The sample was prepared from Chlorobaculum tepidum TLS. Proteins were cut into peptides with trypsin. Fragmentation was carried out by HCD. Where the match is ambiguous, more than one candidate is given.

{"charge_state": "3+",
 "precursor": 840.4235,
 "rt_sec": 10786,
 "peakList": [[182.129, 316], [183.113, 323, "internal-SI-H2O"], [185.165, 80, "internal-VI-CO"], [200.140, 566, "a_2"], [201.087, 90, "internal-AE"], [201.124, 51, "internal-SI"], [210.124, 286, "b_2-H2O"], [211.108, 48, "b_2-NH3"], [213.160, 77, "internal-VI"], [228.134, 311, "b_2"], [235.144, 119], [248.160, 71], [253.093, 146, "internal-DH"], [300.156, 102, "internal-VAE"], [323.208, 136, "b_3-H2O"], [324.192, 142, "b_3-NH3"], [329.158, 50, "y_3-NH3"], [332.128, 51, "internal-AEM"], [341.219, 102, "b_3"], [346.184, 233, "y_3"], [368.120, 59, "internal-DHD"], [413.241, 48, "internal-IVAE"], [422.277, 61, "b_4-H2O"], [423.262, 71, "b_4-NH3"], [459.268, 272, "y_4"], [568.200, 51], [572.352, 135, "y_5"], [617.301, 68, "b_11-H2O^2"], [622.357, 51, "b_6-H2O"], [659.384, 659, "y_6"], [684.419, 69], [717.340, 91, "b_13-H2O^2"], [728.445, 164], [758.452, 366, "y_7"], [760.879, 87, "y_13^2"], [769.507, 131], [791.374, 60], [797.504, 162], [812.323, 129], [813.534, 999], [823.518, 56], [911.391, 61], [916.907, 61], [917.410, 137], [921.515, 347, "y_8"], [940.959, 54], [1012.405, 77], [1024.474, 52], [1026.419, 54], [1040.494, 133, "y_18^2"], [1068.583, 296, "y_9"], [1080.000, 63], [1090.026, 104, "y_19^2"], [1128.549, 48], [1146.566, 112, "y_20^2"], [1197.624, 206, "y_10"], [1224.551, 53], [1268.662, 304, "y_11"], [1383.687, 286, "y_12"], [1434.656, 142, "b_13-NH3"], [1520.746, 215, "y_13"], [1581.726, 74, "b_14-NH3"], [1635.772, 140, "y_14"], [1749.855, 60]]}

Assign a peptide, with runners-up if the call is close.
QVIVAEMLDHDAEFYVSIIGNR (prob. 99%)

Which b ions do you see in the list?
b2 and b3.

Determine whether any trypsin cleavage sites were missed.
None.